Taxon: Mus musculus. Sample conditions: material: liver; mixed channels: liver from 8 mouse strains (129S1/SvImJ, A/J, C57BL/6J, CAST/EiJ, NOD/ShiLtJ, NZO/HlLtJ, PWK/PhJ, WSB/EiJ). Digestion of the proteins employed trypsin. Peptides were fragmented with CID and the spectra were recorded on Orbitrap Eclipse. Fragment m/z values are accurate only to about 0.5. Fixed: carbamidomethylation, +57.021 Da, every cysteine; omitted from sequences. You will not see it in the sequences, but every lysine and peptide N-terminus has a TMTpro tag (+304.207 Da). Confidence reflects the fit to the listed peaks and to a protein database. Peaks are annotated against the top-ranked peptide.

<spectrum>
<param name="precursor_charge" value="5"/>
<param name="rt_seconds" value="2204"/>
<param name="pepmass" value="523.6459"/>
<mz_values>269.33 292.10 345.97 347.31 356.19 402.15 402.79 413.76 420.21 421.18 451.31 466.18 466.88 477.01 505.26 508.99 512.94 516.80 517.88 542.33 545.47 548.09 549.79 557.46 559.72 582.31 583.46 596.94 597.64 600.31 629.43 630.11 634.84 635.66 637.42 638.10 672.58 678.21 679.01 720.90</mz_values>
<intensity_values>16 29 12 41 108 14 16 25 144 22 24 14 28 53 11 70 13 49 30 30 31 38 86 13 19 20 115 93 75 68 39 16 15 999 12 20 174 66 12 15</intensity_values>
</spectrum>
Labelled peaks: {"356.19": "b3(2+)", "420.21": "b1", "421.18": "b1+i", "583.46": "b2", "596.94": "y14(3+)", "635.66": "y15(3+)"}
ID: DYQDFQHLDNDNDHHQLR
Match probability: 95%
Modifications: only the fixed ones | Chemical formula: C105[13C]7H161N33[15N]2O38 | Mass error: +0.5 ppm | Matched intensity: 55% | Backbone bonds with an ion: 4 of 17 | Stretches of unproven order: F5-R18